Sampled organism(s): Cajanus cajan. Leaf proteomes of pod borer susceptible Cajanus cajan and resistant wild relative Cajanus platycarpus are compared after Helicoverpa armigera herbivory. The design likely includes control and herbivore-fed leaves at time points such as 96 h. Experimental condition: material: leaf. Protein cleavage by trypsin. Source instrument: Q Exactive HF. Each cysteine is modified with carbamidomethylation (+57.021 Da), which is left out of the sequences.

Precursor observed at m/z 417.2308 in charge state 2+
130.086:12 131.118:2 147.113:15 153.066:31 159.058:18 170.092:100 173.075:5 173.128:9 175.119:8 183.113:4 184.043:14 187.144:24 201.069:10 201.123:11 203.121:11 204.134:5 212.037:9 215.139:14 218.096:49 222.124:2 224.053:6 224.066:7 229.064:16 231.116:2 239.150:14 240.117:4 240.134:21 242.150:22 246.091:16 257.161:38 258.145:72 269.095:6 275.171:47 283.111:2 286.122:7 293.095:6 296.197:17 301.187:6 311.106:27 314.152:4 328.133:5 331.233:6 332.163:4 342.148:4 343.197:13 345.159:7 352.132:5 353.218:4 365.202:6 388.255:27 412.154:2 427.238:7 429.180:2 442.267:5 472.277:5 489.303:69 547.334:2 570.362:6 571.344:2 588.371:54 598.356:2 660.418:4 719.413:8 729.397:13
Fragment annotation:
147.113  y1+
275.171  y2+
388.255  y3+
489.303  y4+
588.371  y5+
719.413  y6+
246.091  b2+
345.159  b3+
130.086  y1-NH3+
257.161  y2-H2O+
258.145  y2-NH3+
472.277  y4-NH3+
570.362  y5-H2O+
571.344  y5-NH3+
229.064  b2-NH3+
328.133  b3-NH3+
429.180  b4-NH3+
218.096  a2+
173.128  internal VT-CO
183.113  internal VT-H2O
187.144  internal TI-CO
201.123  internal VT
203.121  internal MV-CO
215.139  internal TI
231.116  internal MV
242.150  internal IQ
314.152  internal MVT-H2O
332.163  internal MVT
343.197  internal TIQ
442.267  internal VTIQ
Interpretation: NMVTIQK
Match probability: 0.99
PTMs: none
Explained intensity: 60%
Source protein: glycine--tRNA ligase (KK1_019705, A0A151TDH7)
Location: 542-548
Protein's organism: Cajanus cajan